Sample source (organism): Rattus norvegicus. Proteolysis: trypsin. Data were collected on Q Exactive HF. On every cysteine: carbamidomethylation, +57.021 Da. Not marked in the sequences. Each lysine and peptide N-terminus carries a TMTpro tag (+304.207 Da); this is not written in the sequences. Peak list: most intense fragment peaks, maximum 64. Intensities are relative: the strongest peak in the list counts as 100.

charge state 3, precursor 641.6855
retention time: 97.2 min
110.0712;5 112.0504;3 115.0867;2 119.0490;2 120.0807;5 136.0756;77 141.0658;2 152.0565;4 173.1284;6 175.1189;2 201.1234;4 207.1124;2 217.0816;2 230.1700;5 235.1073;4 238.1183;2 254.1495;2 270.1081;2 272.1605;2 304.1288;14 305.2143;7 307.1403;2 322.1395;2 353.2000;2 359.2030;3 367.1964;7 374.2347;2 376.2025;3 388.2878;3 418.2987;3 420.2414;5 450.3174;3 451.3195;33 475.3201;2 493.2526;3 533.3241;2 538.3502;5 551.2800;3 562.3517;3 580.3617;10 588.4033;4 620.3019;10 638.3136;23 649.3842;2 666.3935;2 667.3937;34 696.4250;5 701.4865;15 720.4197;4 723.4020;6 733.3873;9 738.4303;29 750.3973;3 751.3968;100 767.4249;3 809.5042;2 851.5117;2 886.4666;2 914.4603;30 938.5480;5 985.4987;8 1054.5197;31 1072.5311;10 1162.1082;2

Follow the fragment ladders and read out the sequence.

Precursor m/z 641.6855 at 3+ works out to 1922.035 Da neutral mass.

The y-ion series, read from the C-terminus, with a start of 19.018 (water plus a proton):
y1 451.3195: +432.3017 = K(+304.21)
y2 580.3617: +129.0422 = E
y3 667.3937: +87.0320 = S
y4 738.4303: +71.0366 = A
y5 851.5117: +113.0814 = L/I
y6 938.5480: +87.0363 = S
Last y -> MH+ (whole peptide): 984.49 = a gap that this step does not resolve

b fragments, read from the N-terminus, starting with one proton (1.007):
b1 420.2414: +419.2341 = D with the terminal +304.21
b2 551.2800: +131.0386 = M
b3 638.3136: +87.0336 = S
b4 751.3968: +113.0832 = L/I
b5 914.4603: +163.0635 = Y
b6 985.4987: +71.0384 = A
b7 1072.5311: +87.0324 = S

DMSLYASLASEK, calculated mass 1922.032 Da, is the peptide that was matched. The steps do not tell L from I, so the letters chosen there are not shown by the ladders.

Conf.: confident, 99%
Annotated peaks: 451.32: y1, 580.36: y2, 667.39: y3, 738.43: y4, 851.51: y5, 938.55: y6, 420.24: b1, 551.28: b2, 638.31: b3, 751.40: b4, 914.46: b5, 985.50: b6, 1072.53: b7, 562.35: y2-18, 649.38: y3-18, 720.42: y4-18, 620.30: b3-18, 733.39: b4-18, 1054.52: b7-18, 723.40: a4, 886.47: a5, 173.13: internal SL-28, 201.12: internal SL, 207.11: internal YA-28, 217.08: internal SE, 235.11: internal YA, 254.15: internal ASL-18, 272.16: internal ASL, 304.13: internal YAS-18, 322.14: internal YAS, 136.08: Imm-Y, 305.21: tag ion